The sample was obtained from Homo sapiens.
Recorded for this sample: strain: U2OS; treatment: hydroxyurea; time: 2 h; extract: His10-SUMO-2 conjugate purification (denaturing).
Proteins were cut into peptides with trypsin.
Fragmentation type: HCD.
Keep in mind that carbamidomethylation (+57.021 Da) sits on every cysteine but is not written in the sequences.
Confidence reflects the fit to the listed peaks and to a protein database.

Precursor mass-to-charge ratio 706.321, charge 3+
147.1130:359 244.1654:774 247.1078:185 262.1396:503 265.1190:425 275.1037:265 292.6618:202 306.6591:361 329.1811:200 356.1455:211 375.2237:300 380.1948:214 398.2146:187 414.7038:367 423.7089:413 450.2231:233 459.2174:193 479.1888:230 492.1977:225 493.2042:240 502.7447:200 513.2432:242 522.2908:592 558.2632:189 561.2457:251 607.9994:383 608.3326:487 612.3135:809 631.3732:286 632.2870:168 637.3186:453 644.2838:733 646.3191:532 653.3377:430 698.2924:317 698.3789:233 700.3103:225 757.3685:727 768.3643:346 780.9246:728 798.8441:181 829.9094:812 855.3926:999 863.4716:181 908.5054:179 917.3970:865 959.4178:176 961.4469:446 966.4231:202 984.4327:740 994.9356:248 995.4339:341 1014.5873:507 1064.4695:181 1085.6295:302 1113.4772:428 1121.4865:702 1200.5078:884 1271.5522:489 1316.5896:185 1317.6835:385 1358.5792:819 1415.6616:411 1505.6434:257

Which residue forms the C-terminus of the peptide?
Lysine [K].

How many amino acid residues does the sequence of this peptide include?
19 residues.

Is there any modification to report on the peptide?
No reportable modification.

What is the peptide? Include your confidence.
KATSSHFSASEESMDFLDK
Reliability: confident, 99%

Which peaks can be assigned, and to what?
y1 = 147.1130, y2 = 262.1396, b6^2 = 306.6591, y3 = 375.2237, b7^2 = 380.1948, b8-H2O^2 = 414.7038, b8^2 = 423.7089, b9-H2O^2 = 450.2231, b10^2 = 502.7447, y4 = 522.2908, b11-H2O^2 = 558.2632, b6 = 612.3135, y5 = 637.3186, p-H2O^3 = 700.3103, y6 = 768.3643, y7 = 855.3926, y17^2 = 959.4178, y8-H2O = 966.4231, y8 = 984.4327, y18^2 = 994.9356, y18^2 isotope = 995.4339, y9 = 1113.4772, y10 = 1200.5078, y11 = 1271.5522, y12 = 1358.5792, y13 = 1505.6434

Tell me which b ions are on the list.
b6, b7, b8 and b10.

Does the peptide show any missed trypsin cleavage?
Count: 1. Location: after K1.

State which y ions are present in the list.
y1, y2, y3, y4, y5, y6, y7, y8, y9, y10, y11, y12, y13, y17 and y18.